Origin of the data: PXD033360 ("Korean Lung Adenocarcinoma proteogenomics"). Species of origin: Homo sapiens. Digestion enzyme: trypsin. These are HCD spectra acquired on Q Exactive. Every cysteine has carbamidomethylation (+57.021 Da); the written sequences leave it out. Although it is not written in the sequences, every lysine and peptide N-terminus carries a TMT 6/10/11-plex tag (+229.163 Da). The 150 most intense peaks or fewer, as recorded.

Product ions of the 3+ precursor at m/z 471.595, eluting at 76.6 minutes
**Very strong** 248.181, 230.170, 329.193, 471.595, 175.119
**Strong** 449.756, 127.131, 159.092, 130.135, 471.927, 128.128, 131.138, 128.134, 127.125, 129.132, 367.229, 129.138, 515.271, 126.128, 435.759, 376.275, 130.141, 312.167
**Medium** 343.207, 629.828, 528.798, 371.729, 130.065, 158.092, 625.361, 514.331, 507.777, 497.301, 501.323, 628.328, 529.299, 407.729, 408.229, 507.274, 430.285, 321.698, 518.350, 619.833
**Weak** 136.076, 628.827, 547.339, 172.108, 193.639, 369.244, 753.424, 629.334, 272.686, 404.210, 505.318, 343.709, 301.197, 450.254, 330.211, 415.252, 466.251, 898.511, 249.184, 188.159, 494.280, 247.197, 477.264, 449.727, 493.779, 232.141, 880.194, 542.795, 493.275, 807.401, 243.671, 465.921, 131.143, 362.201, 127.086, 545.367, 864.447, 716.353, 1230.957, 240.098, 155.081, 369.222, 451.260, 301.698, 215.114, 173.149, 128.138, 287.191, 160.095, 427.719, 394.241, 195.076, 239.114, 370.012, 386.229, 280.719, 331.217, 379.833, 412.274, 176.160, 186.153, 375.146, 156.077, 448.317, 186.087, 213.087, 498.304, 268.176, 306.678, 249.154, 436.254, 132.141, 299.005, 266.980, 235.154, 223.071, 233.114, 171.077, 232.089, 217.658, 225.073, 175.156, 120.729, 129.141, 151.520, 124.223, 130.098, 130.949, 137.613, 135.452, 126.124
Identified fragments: 175.119: y1 +R | 232.141: y2 +G | 329.193: y3 +P | 515.271: y4 +W | 193.639: b1++ +R | 514.331: b2 +Q | 321.698: b3++ +Q | 898.511: b5 +QQ | 449.756: b5++ | 542.795: b6++ +W | 619.833: b8++ +PG | 158.092: y1-NH3 | 215.114: y2-NH3 | 312.167: y3-NH3 | 497.301: b2-NH3 | 249.154: b2-NH3++ | 625.361: b3-NH3 | 753.424: b4-NH3 | 465.921: parent-NH3+++ | 471.595: parent+++ | 159.092: immonium W | 230.170: tag ion | 126.124: reporter ion | 126.128: reporter ion | 127.125: reporter ion | 127.131: reporter ion | 128.128: reporter ion | 128.134: reporter ion | 128.138: reporter ion | 129.132: reporter ion | 129.138: reporter ion | 129.141: reporter ion | 130.135: reporter ion | 130.141: reporter ion | 131.138: reporter ion | 131.143: reporter ion | 132.141: reporter ion isotope | 160.095: immonium W isotope | 450.254: b5++ isotope | 466.251: parent-NH3+++ isotope | 471.927: parent+++ isotope | 498.304: b2-NH3 isotope
Top hit: RQQQQWPGR
Confidence: 99%
Modified residues: only the fixed ones; Chemical formula: C58[13C]4H98N21[15N]O16; Intensity explained: 59%; Cleavages seen: 7 of 8; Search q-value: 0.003; Neutral mass: 1411.763 Da; Order not fixed by the main ion series: none